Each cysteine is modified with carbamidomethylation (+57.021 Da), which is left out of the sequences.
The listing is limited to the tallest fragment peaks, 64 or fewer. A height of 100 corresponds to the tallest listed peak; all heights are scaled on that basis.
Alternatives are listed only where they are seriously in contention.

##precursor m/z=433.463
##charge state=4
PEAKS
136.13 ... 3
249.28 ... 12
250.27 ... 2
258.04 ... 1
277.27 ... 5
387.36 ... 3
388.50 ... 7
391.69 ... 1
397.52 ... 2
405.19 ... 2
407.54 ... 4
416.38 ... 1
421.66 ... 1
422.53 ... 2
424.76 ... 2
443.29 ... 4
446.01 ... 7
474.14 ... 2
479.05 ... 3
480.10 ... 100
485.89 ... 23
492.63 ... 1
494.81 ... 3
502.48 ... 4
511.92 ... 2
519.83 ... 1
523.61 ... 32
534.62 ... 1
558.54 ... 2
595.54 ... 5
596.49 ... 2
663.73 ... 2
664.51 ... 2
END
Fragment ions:
  249.28 a2
  277.27 b2
  388.50 y6++
  397.52 y9+++
  446.01 y7++
  479.05 b7++
  485.89 y11+++
  502.48 y8++
  523.61 y12+++
  595.54 y9++
Suggested sequence: YLQHWLDMEKPDR [confident, 99%]
Modifications: none; Monoisotopic mass: 1729.8246 Da; Matched intensity: 41%; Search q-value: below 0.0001; Precursor neutral mass: 1729.823 Da; Residues the ladder does not order: Q3-H4, M8-R13

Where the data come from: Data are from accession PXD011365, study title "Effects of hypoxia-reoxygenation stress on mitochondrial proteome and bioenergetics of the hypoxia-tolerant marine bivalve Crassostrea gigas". In terms of species, the sample is from Magallana gigas. Experimental condition: material: gill mitochondria; extract: phosphoprotein-enriched mitochondrial proteins. Protein digestion was performed with trypsin. Low-resolution MS/MS; allow 0.5 m/z on fragment masses.